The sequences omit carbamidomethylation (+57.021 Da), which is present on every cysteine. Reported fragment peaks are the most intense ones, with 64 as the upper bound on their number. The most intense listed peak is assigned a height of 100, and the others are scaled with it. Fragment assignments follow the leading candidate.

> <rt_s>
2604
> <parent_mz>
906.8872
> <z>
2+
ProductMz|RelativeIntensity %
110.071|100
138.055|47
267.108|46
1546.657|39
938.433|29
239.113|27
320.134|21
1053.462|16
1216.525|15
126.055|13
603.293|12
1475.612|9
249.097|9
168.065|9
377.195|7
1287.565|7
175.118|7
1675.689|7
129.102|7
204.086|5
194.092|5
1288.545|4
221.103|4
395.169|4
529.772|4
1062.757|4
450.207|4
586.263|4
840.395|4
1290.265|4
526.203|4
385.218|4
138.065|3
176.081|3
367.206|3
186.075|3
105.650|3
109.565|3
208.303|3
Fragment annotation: 175.118 y1; 377.195 y3; 603.293 y5; 938.433 y8; 1053.462 y9; 1216.525 y10; 1287.565 y11; 1475.612 y13; 1546.657 y14; 1675.689 y15; 267.108 b2; 395.169 b4; 526.203 b5; 586.263 y5-17; 249.097 b2-18; 320.134 b3-18; 239.113 a2; 110.071 imm H
Likeliest peptide: HEAGMAYDYTAPEMAR
Chance of being right: 0.99
Mods: none; Formula: C77H113N21O26S2; Calculated mass: 1811.7607 Da; Precursor error: -0.5 ppm; Matched intensity: 72%; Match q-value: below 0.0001; Source protein: Peptidase S9 prolyl oligopeptidase catalytic domain-containing protein (HMPREF9195_01366, A0AA87NQJ8)

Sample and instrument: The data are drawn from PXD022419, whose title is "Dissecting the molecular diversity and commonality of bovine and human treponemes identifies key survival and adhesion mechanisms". Protein cleavage by trypsin. Acquisition instrument: Q Exactive.